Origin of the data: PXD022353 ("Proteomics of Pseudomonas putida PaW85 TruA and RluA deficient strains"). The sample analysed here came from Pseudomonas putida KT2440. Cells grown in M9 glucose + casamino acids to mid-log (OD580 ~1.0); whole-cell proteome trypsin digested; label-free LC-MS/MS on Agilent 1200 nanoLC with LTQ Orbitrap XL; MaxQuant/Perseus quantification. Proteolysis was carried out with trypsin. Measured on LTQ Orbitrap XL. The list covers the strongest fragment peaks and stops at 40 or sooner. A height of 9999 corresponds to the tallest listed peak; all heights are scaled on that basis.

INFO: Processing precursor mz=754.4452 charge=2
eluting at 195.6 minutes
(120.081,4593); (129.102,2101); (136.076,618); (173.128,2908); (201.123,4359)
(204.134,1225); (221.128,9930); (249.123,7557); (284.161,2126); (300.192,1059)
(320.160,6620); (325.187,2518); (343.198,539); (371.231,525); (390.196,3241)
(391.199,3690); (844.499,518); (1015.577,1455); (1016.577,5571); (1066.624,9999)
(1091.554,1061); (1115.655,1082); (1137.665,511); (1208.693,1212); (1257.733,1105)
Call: TVVAAPLIAELSAPR
Reliability: fairly confident, 90%
Mods: none
Theoretical neutral mass: 1506.8770 Da
Share of listed intensity explained: 27%
Bond coverage: 4 of 14
From protein: Alpha-2-macroglobulin (yfhM, Q88QC4)
Order taken from the database: T1-V2, P6-R15
Labelled peaks:
a2 173.13
b2 201.12
b3 300.19
b4 371.23
y10 1066.62
y11 1137.67
y12 1208.69
Probable co-eluting peptide: TFAAVTALQLVGEGK, charge 2, m/z 752.92; its peaks: y2 204.13, b2 249.12, b3 320.16, y4 390.20, b4 391.20, y10 1015.58, b10 1016.58